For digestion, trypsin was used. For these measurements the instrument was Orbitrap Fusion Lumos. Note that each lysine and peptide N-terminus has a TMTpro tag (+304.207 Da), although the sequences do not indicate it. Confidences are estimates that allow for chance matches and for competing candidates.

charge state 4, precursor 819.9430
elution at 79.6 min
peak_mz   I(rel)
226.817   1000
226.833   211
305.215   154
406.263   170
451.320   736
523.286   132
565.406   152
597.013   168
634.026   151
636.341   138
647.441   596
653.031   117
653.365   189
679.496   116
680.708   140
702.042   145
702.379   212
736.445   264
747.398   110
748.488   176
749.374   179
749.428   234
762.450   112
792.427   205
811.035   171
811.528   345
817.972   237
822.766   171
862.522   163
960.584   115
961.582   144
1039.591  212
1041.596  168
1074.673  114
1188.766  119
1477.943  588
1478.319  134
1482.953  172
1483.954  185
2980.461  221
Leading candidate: TPFKLEFYHQGM[+15.9949]YFDTPVK
Probability: 99%
PTMs: oxidation on M12 | Elemental formula: C137[13C]21H233N27[15N]6O39S | Error: -2.5 ppm | Intensity explained: 35% | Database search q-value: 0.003 | Measured neutral mass: 3275.743 Da
Ions assigned: y1 451.320; y3 647.441; y4 748.488; b1 406.263; b7 2+ 736.445; b8 2+ 817.972; b10 3+ 634.026; b11 3+ 653.031; b12 3+ 702.042; tag ion 305.215; b11 3+ 13C 653.365; b12 3+ 13C 702.379